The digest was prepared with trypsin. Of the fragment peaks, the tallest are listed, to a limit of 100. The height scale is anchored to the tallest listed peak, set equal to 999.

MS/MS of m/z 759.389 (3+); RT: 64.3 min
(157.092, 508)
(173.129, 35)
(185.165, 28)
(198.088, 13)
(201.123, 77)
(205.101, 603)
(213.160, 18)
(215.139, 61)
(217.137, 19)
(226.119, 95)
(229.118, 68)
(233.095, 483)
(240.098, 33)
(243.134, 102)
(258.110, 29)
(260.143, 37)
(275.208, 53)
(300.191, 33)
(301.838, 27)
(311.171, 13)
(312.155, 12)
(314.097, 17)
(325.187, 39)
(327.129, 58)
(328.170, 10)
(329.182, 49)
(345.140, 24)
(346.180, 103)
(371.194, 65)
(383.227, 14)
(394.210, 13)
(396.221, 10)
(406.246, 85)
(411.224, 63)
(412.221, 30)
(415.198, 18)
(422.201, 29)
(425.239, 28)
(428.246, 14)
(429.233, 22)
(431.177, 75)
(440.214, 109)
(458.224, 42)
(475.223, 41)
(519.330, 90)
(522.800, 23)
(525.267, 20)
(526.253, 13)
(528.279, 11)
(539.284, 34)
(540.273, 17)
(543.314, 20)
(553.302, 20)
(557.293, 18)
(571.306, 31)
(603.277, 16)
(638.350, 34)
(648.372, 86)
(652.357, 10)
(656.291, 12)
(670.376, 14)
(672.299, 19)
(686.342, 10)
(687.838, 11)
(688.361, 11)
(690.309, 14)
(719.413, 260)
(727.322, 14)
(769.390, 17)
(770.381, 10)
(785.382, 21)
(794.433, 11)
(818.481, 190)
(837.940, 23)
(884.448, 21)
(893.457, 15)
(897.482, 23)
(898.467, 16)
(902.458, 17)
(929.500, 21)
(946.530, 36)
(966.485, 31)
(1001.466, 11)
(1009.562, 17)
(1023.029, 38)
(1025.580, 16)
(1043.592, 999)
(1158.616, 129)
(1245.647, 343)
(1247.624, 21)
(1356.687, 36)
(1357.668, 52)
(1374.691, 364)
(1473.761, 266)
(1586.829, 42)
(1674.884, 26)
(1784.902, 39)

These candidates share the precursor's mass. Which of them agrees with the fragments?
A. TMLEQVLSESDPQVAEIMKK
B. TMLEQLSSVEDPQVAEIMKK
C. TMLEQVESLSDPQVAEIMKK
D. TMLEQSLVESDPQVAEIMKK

Candidate D. b and y ions with a match: 17 for A, 14 for B, 14 for C and 20 for D.

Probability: 0.99
Peak annotations:
  275.208 y2
  406.246 y3
  519.330 y4
  648.372 y5
  719.413 y6
  818.481 y7
  946.530 y8
  1043.592 y9
  1158.616 y10
  1245.647 y11
  1374.691 y12
  687.838 y12²⁺
  1473.761 y13
  1586.829 y14
  233.095 b2
  346.180 b3
  475.223 b4
  603.277 b5
  690.309 b6
  902.458 b8
  929.500 y8-NH3
  1025.580 y9-H2O
  571.306 y10-NH3²⁺
  1356.687 y12-H2O
  1357.668 y12-NH3
  1784.902 y16-NH3
  328.170 b3-H2O
  672.299 b6-H2O
  785.382 b7-H2O
  884.448 b8-H2O
  205.101 a2
  173.129 SL-CO internal
  185.165 LV-CO internal
  201.123 SL internal
  213.160 LV internal
  215.139 LE-CO internal
  226.119 PQ internal
  229.118 VE internal
  240.098 EQ-H2O internal
  243.134 LE internal
  258.110 EQ internal
  260.143 MK internal
  300.191 SLV internal
  311.171 QSL-H2O internal
  325.187 PQV internal
  327.129 EQS-H2O internal
  329.182 QSL internal
  345.140 EQS internal
  371.194 LEQ internal
  396.221 PQVA internal
  428.246 QSLV internal
  429.233 SLVE internal
  431.177 VESD internal
  440.214 DPQV internal
  458.224 LEQS internal
  525.267 PQVAE internal
  638.350 PQVAEI internal